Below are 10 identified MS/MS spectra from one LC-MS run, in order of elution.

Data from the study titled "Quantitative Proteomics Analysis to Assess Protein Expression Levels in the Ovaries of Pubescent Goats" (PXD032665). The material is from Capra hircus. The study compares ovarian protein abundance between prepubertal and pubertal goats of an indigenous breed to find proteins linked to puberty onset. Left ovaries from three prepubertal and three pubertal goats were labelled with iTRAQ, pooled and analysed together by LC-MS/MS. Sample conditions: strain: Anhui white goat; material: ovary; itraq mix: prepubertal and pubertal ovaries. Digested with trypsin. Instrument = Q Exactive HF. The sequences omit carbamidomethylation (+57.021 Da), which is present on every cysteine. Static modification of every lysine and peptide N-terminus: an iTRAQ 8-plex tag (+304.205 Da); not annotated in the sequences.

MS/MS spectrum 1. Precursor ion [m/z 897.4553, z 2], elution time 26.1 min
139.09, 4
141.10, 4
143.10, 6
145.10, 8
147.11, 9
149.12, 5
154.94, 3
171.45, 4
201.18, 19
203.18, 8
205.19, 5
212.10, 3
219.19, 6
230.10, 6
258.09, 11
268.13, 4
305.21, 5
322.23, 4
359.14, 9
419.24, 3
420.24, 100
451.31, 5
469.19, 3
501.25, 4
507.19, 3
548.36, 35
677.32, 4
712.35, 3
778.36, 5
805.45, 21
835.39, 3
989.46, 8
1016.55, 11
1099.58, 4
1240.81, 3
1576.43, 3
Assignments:
451.31  y1
548.36  y2
805.45  y4
1016.55  y6
420.24  b1
677.32  b3
778.36  b4
989.46  b6
1099.58  y7-H2O
359.14  int PCT
305.21  whole tag
Possible sequences:
1) DPCTPNPCPK (0.99)
Monoisotopic mass: 1792.9061 Da | Precursor mass error: -5.6 ppm | Matched intensity: 60% | Bonds covered: 6 of 9 | Order not fixed by the main ion series: P2-C3, P5-N6, P7-C8

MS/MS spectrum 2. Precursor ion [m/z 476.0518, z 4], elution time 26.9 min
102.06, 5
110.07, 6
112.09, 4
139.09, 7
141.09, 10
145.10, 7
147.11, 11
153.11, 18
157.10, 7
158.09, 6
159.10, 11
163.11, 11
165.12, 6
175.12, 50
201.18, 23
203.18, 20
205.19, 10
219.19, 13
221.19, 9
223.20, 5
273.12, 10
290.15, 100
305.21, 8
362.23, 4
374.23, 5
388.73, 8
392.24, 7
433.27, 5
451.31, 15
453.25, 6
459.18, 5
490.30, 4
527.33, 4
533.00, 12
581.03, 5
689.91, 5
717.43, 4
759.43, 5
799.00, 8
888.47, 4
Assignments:
451.31  y1
392.24  b1
388.73  b4++
453.25  b5++
759.43  b4-NH3
888.47  b5-NH3
717.43  b7-NH3++
102.06  E immonium
112.09  R-NH3 immonium
Possible sequences:
1) SIRDEIKK (0.90)
Monoisotopic mass: 1900.1874 Da | Precursor mass error: -4.9 ppm | Matched intensity: 13% | Bonds covered: 4 of 7 | Order not fixed by the main ion series: I2-D4, I6-K7

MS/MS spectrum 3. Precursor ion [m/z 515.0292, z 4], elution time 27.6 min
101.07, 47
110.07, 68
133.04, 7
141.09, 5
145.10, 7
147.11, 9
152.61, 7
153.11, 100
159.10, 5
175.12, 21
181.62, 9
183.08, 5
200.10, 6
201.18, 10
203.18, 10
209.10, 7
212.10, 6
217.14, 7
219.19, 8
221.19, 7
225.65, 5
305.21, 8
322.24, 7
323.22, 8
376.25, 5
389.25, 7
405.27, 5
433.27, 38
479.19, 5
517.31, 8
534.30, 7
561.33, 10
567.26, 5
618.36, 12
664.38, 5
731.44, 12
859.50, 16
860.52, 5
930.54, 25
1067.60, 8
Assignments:
175.12  y1
389.25  y3
517.31  y4
618.36  y5
731.44  y6
859.50  y7
930.54  y8
1067.60  y9
534.30  y9++
433.27  b1
561.33  b2
405.27  a1
200.10  int QA
209.10  int HA
101.07  Q immonium
110.07  H immonium
Possible sequences:
1) QQAQTEHAQLTQTLR (0.99)
Monoisotopic mass: 2056.0968 Da | Precursor mass error: -4.4 ppm | Matched intensity: 54% | Bonds covered: 10 of 14 | Order not fixed by the main ion series: A3-E6, T13-L14

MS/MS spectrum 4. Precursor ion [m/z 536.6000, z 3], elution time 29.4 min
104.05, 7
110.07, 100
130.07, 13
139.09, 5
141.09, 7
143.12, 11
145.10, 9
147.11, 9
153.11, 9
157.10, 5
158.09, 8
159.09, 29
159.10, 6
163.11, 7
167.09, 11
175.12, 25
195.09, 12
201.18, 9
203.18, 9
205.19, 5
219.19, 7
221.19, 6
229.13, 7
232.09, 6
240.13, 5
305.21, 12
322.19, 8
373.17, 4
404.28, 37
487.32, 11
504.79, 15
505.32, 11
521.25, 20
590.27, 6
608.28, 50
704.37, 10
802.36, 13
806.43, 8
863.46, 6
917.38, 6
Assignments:
175.12  y1
521.25  y5
608.28  y6
373.17  y7++
802.36  y8
917.38  y9
404.28  b1
505.32  b2
806.43  b4
863.46  b5
158.09  y1-NH3
229.13  y2-NH3
590.27  y6-H2O
487.32  b2-H2O
167.09  int GH-CO
195.09  int GH
232.09  int SGS
104.05  M immonium
110.07  H immonium
159.09  W immonium
Possible sequences:
1) VTWDGHSGSMAR (0.99)
Monoisotopic mass: 1606.7829 Da | Precursor mass error: -2.9 ppm | Matched intensity: 69% | Bonds covered: 8 of 11 | Order not fixed by the main ion series: G8-A11

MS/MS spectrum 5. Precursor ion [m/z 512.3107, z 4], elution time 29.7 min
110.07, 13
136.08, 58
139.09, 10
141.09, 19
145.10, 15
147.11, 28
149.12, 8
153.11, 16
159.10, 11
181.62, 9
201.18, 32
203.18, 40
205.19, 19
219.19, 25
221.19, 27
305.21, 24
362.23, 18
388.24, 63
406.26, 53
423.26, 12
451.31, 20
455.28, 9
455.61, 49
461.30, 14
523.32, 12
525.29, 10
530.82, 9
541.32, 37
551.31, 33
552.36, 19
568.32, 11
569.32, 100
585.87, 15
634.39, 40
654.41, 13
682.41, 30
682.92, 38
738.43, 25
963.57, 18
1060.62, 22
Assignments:
451.31  y1
552.36  y2
738.43  y4
585.87  y5++
634.39  y6++
423.26  y6+++
682.92  y7++
455.61  y7+++
406.26  b1
569.32  b2
682.41  b3
551.31  b2-H2O
541.32  a2
654.41  a3
136.08  Y immonium
305.21  whole tag
Possible sequences:
1) TYIPPKGETK (0.99)
Monoisotopic mass: 2045.2289 Da | Precursor mass error: -7.4 ppm | Matched intensity: 55% | Bonds covered: 8 of 9 | Order not fixed by the main ion series: G7-E8

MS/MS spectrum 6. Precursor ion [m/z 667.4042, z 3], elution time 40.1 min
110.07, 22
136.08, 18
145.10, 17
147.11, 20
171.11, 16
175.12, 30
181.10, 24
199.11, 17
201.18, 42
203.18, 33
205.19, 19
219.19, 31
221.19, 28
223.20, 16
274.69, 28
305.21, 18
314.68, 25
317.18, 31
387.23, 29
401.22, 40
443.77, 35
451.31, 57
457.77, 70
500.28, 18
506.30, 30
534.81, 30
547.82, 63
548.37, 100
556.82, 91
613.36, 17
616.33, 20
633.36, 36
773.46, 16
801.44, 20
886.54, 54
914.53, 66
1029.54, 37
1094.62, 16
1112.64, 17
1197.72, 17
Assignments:
451.31  y1
548.37  y2
274.69  y2++
633.36  b3
317.18  b3++
801.44  b5
401.22  b5++
914.53  b6
457.77  b6++
506.30  b7++
1112.64  b8
556.82  b8++
613.36  b9++
616.33  b3-NH3
1094.62  b8-H2O
547.82  b8-H2O++
773.46  a5
886.54  a6
171.11  int PT-CO
181.10  int PT-H2O
199.11  int PT
305.21  whole tag
Possible sequences:
1) GRDPALPTLLNPK (0.99)
Monoisotopic mass: 1999.2040 Da | Precursor mass error: -6.6 ppm | Matched intensity: 64% | Bonds covered: 8 of 12 | Order not fixed by the main ion series: G1-D3, P4-A5, L10-N11

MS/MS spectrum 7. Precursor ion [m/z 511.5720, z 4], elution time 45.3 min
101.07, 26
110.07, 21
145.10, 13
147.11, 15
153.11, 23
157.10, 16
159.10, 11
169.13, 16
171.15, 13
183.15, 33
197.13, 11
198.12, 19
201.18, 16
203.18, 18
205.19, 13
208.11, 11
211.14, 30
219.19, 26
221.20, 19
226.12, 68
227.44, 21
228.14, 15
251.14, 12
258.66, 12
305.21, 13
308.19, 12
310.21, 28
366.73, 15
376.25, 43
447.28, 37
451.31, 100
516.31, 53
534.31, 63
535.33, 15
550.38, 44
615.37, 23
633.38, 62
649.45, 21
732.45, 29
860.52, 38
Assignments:
451.31  y1
550.38  y2
649.45  y3
376.25  b1
447.28  b2
534.31  b3
633.38  b4
732.45  b5
516.31  b3-H2O
615.37  b4-H2O
183.15  int PL-CO
211.14  int PL
226.12  int QP
310.21  int PLV
101.07  Q immonium
Possible sequences:
1) AASVVQPQPLVVVK (0.99)
Monoisotopic mass: 2042.2713 Da | Precursor mass error: -6.1 ppm | Matched intensity: 61% | Bonds covered: 8 of 13 | Order not fixed by the main ion series: Q6-V11

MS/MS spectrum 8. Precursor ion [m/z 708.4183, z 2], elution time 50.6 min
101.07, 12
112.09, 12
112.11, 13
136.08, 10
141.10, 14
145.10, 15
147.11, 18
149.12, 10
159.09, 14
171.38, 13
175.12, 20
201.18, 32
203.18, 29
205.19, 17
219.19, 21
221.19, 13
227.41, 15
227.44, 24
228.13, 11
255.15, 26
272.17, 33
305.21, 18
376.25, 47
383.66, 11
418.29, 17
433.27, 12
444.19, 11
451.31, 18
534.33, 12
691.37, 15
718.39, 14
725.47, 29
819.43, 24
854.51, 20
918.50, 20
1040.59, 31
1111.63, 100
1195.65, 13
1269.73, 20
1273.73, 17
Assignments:
175.12  y1
272.17  y2
725.47  y6
854.51  y7
1040.59  y8
376.25  b1
691.37  b3
819.43  b4
918.50  b5
255.15  y2-NH3
534.33  a2
101.07  Q immonium
112.09  R-NH3 immonium
159.09  W immonium
305.21  whole tag
Possible sequences:
1) AWEQVLLPR (0.99)
Monoisotopic mass: 1414.8239 Da | Precursor mass error: -1.3 ppm | Matched intensity: 41% | Bonds covered: 7 of 8 | Order not fixed by the main ion series: none

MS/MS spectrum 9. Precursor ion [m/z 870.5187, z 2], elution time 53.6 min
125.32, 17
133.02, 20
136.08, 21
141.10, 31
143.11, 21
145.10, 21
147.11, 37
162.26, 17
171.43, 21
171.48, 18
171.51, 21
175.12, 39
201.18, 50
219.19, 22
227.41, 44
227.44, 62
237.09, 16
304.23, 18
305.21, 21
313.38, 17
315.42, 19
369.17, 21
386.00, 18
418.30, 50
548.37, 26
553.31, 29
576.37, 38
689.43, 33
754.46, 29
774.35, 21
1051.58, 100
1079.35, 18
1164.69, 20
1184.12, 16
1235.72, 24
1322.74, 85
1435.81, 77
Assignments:
175.12  y1
754.46  y7
1051.58  y10
1235.72  y12
1322.74  y13
418.30  b1
576.37  b3
553.31  y5-NH3
548.37  a3
369.17  int PAEA
Possible sequences:
1) LSALPAEALGPLQR (0.90)
Monoisotopic mass: 1739.0248 Da | Precursor mass error: -1.1 ppm | Matched intensity: 38% | Bonds covered: 6 of 13 | Order not fixed by the main ion series: P5-E7, A8-Q13

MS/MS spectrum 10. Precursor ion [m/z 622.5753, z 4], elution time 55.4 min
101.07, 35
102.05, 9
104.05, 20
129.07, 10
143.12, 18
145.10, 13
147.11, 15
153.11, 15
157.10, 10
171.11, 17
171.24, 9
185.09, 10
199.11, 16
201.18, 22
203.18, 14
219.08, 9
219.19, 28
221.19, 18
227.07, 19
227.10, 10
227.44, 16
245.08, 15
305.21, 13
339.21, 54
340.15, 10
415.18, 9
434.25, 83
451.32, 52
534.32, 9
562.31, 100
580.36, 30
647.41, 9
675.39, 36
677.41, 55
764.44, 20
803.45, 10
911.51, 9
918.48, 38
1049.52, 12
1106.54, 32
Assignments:
451.32  y1
580.36  y2
677.41  y3
339.21  y3++
764.44  y4
911.51  y5
434.25  b1
562.31  b2
675.39  b3
803.45  b4
918.48  b5
1049.52  b6
1106.54  b7
534.32  a2
647.41  a3
143.12  int GL-CO
157.10  int SP-CO
171.11  int GL
185.09  int SP
199.11  int PE-CO
227.10  int PE
101.07  Q immonium
102.05  E immonium
104.05  M immonium
305.21  whole tag
Possible sequences:
1) EQLQDMGLEDLFSPEK (0.99)
Monoisotopic mass: 2486.2824 Da | Precursor mass error: -4.1 ppm | Matched intensity: 76% | Bonds covered: 12 of 15 | Order not fixed by the main ion series: L8-L11